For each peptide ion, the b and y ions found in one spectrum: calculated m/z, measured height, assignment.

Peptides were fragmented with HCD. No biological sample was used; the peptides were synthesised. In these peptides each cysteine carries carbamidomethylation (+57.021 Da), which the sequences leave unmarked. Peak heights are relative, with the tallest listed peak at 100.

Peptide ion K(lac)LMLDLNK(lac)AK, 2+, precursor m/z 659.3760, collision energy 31
147.1128 25 y1
218.1499 13 y2
314.2074 55 b2
418.2660 11 y3
437.2556 2 y7^2
445.2479 36 b3
532.3090 12 y4
586.3232 4 b9^2
645.3930 12 y5
760.4199 24 y6
786.4430 1 b6
873.5040 35 y7
900.4859 3 b7
1004.5445 100 y8
1117.6285 16 y9
1171.6392 2 b9

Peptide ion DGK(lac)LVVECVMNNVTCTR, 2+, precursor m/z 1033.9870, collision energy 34
173.0557 2 b2
175.1190 11 y1
276.1666 4 y2
373.1718 100 b3
486.2558 19 b4
585.3243 7 b5
684.3926 1 b6

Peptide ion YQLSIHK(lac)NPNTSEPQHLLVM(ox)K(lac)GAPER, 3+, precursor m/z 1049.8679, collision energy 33
175.1190 35 y1
292.1292 100 b2
401.2143 41 y3
405.2133 25 b3
472.2514 10 y4
492.2453 14 b4
529.2729 40 y5
669.8635 22 y11^2
729.3890 22 y6
742.3882 31 b6
782.4193 21 y13^2
876.4244 28 y7
942.5043 41 b7
973.9714 12 b16^2
975.4928 40 y8
1030.5134 15 b17^2
1046.5282 37 y18^2
1056.5472 74 b8
1087.0554 11 b18^2
1088.5769 57 y9
1103.5497 15 y19^2
1201.6609 39 y10
1203.6078 13 y20^2
1272.1372 22 y21^2
1338.7198 14 y11
1563.8312 28 y13
1584.7653 29 b13

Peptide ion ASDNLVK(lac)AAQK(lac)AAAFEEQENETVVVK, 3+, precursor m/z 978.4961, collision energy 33
147.1128 79 y1
173.1284 34 y3^2
246.1812 57 y2
345.2496 65 y3
388.1463 17 b4
444.3181 29 y4
501.2303 74 b5
545.3657 43 y5
600.2988 53 b6
635.8355 75 b11^2
674.4083 14 y6
742.3912 9 b14^2
788.4512 38 y7
800.4149 31 b7
871.4520 32 b8
917.4938 48 y8
942.4891 29 b9
1045.5524 47 y9
1070.5476 47 b10
1174.5950 100 y10
1270.6637 23 b11
1303.6376 62 y11
1341.7009 17 b12
1412.7380 19 b13
1450.7061 77 y12
1521.7432 34 y13
1592.7803 24 y14
1663.8174 18 y15

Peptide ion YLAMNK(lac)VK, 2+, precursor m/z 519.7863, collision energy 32
147.1128 26 y1
246.1812 6 y2
277.1547 23 b2
346.1940 1 y5^2
348.1918 5 b3
446.2973 4 y3
446.7335 1 b7^2
560.3402 8 y4
691.3807 18 y5
762.4178 100 y6
875.5019 16 y7

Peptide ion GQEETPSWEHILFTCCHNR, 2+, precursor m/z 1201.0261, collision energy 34
175.1190 22 y1
186.0873 38 b2
289.1619 13 y2
315.1299 19 b3
426.2208 13 y3
444.1725 4 b4
545.2202 6 b5
586.2515 8 y4
679.3162 5 y10^2
746.2821 16 y5
836.8772 3 y12^2
847.3298 45 y6
928.9196 19 y14^2
979.4434 5 y15^2
994.3982 55 y7
1107.4823 100 y8
1108.4861 39 y17^2
1181.4858 15 b10
1220.5663 45 y9
1294.5698 5 b11
1357.6252 53 y10
1407.6539 4 b12
1486.6678 24 y11
1672.7471 8 y12
1759.7792 9 y13
1856.8319 22 y14
1957.8796 4 y15

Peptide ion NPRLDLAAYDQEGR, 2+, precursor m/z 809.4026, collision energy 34
175.1190 20 y1
212.1030 14 b2
232.1404 15 y2
361.1830 6 y3
489.2416 44 y4
604.2686 22 y5
767.3318 45 y6
838.3690 73 y7
909.4061 100 y8
1022.4902 58 y9
1137.5171 99 y10
1250.6012 74 y11

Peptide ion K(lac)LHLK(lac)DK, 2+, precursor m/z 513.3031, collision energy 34
147.1128 43 y1
262.1397 27 y2
314.2074 27 b2
356.7030 50 y5^2
413.2451 5 y6^2
440.2504 3 b6^2
451.2664 53 b3
462.2558 70 y3
564.3504 20 b4
575.3399 49 y4
712.3988 100 y5
764.4665 10 b5
825.4828 28 y6
879.4935 18 b6